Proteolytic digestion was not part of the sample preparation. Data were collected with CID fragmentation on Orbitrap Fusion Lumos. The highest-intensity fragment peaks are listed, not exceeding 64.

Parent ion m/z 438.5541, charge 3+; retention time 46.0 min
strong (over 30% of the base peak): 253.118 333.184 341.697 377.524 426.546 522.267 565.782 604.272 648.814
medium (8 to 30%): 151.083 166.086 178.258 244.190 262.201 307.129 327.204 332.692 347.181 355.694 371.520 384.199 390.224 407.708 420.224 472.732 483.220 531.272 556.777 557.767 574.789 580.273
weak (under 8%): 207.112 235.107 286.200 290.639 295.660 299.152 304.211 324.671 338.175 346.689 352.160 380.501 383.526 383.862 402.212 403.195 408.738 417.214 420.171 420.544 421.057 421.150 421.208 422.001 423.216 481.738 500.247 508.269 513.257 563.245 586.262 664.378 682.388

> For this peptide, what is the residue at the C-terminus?
Phenylalanine, symbol F.

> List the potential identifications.
QEKNPIDHVSF (almost certain)

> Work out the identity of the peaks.
166.09,y1
253.12,y2
604.27,y5
407.71,y7^2
500.25,b4
299.15,b5^2
355.69,b6^2
481.74,b8^2
531.27,b9^2
574.79,b10^2
235.11,y2-H2O
586.26,y5-H2O
483.22,b4-NH3
580.27,b5-NH3
290.64,b5-NH3^2
346.69,b6-H2O^2
347.18,b6-NH3^2
472.73,b8-H2O^2
522.27,b9-H2O^2
565.78,b10-H2O^2
352.16,internal-DHV

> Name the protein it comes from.
Deoxynucleoside triphosphate triphosphohydrolase SAMHD1 (SAMHD1, Q9Y3Z3), residues 510 to 520.

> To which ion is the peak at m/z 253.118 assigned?
At m/z 253.118: y2, corresponding to the last 2 residues (SF), charge 1+.

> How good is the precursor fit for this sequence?
Computed m/z 438.5543, giving -0.5 ppm error.

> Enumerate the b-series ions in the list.
b4, b5, b6, b8, b9 and b10.